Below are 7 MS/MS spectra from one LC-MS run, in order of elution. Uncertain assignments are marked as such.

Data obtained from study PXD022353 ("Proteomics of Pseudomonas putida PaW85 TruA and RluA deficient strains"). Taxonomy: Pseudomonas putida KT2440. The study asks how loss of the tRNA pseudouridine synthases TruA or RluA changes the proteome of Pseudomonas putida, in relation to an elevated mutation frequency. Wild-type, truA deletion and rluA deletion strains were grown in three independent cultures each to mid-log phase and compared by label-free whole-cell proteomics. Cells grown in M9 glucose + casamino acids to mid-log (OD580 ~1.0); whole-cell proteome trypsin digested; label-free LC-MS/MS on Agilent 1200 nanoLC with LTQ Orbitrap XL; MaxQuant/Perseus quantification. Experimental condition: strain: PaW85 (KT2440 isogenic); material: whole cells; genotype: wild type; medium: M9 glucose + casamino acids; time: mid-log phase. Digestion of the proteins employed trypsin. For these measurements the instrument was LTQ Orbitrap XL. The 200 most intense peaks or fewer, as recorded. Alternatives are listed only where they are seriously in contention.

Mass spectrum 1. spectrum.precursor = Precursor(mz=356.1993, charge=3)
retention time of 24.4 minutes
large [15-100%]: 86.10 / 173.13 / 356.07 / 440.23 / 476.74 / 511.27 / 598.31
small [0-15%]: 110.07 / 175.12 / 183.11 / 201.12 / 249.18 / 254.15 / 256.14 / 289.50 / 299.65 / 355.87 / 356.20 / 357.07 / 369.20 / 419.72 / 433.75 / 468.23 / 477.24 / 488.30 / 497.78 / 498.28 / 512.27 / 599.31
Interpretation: NATRLAQHR (45%); else ARMPVAQHR picked at isotope +1 (35%); else another sequence or form (20%)
Annotated peaks (first sequence): 86.10 imm L/I, 511.27 y4, 440.23 y3, 175.12 y1, 369.20 b7-H2O²⁺, 256.14 y4²⁺, 512.27 y4 13C, 356.20 precursor³⁺, 110.07 imm H

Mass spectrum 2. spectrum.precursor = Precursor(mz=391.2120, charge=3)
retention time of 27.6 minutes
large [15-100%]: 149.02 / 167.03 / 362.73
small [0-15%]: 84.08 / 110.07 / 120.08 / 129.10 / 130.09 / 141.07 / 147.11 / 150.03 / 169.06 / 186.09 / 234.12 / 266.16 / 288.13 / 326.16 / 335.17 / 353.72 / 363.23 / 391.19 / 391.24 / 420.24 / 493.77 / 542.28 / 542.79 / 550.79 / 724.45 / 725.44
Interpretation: ANFDPSKHKK (99%)
Mods: none
Error: -0.3 ppm
Explained intensity: 42%
Annotated peaks: 362.73 y6²⁺, 129.10 y1-H2O, 120.08 imm F, 724.45 y6, 363.23 y6²⁺ 13C, 186.09 b2, 542.28 y9-NH3²⁺, 84.08 imm K-NH3, 353.72 y6-H2O²⁺, 169.06 b2-NH3, 147.11 y1, 493.77 y8²⁺, 110.07 imm H, 130.09 y1-NH3, 420.24 y7²⁺, 550.79 y9²⁺, 542.79 y9-NH3²⁺ 13C, 725.44 y6 13C

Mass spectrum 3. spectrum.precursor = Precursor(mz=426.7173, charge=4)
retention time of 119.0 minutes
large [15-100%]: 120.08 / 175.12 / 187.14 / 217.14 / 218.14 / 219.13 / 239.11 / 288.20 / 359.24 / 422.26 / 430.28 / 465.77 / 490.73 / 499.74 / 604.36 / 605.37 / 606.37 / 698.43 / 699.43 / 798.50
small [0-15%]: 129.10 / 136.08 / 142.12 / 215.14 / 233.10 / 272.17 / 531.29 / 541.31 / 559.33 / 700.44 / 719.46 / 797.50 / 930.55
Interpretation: HTPERFETFEAAIR (99%)
Mods: none
Error: -1.5 ppm
Explained intensity: 47%
Annotated peaks: 120.08 imm F, 430.28 y4, 175.12 y1, 359.24 y3, 239.11 b2, 288.20 y2, 499.74 b8²⁺, 490.73 b8-H2O²⁺, 541.31 y5-H2O

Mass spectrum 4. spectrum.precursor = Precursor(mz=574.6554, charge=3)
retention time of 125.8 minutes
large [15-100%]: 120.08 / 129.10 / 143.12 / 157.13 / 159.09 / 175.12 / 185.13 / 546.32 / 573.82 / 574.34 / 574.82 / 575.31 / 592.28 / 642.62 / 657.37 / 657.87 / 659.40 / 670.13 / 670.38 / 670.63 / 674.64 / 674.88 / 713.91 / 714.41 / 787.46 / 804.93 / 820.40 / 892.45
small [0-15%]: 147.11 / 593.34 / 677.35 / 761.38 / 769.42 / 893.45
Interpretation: LAALHEQATGALSQALK (90%)
Mods: none
Error: -1.6 ppm
Explained intensity: 30%
Annotated peaks: 129.10 y1-H2O, 157.13 a2, 787.46 y8, 546.32 y5, 185.13 b2, 804.93 y16²⁺, 659.40 y6, 147.11 y1, 769.42 y15²⁺, 677.35 y13²⁺

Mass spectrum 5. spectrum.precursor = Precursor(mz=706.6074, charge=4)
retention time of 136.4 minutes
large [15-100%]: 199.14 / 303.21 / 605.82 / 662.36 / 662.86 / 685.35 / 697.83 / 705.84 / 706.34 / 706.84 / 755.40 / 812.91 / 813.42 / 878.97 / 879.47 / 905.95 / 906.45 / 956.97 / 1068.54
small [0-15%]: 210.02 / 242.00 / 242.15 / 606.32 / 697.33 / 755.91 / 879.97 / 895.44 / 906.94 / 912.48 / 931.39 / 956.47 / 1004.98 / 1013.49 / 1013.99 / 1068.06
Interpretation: LKEAGADINTGEDWIELDMHGKRPK (90%)
Mods: none
Error: -0.6 ppm
Explained intensity: 42%
Annotated peaks: 662.36 y11²⁺, 905.95 y15²⁺, 685.35 b7, 906.45 y15²⁺ 13C, 605.82 y10²⁺, 812.91 y13²⁺, 813.42 y13²⁺ 13C, 662.86 y11²⁺ 13C, 755.40 y12²⁺, 755.91 y12²⁺ 13C, 1004.98 y17-NH3²⁺, 1013.49 y17²⁺, 606.32 y10²⁺ 13C, 956.47 y16²⁺, 895.44 b9-NH3, 1013.99 y17²⁺ 13C, 912.48 b9

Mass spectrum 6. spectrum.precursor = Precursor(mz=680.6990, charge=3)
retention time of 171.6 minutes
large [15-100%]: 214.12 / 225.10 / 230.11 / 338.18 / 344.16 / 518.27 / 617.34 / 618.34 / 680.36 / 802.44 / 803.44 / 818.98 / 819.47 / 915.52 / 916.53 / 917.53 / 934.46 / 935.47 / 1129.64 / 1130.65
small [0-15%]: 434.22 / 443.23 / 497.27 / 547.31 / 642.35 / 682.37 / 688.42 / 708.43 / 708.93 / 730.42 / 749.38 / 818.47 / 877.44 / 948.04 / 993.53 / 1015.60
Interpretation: SHLVKEIDALGGAMALATDK (90%)
Mods: none
Error: +1.5 ppm
Explained intensity: 29%
Annotated peaks: 934.46 y10, 225.10 b2, 935.47 y10 13C, 338.18 b3, 877.44 y9, 993.53 b9, 749.38 y7, 497.27 b9²⁺, 434.22 y4, 547.31 y5

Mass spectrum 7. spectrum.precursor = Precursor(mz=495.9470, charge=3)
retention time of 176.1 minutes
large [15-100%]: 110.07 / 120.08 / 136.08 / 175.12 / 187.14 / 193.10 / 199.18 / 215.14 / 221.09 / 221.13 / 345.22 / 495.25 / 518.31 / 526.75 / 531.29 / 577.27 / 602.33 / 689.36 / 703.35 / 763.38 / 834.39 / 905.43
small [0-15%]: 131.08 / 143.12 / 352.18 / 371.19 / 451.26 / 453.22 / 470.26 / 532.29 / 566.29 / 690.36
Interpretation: AGIEVITISAGELGR (99%)
Mods: none
Error: -0.5 ppm
Explained intensity: 34%
Annotated peaks: 689.36 y7, 531.29 y5, 602.33 y6, 175.12 y1, 345.22 y3, 690.36 y7 13C, 470.26 b5, 371.19 b4, 532.29 y5 13C
Probable co-eluting peptide: GYLTFAMHDYLR, charge 3, m/z 496.24; its peaks: 221.09 b2, 451.26 y3, 566.29 y4, 834.39 y6, 905.43 y7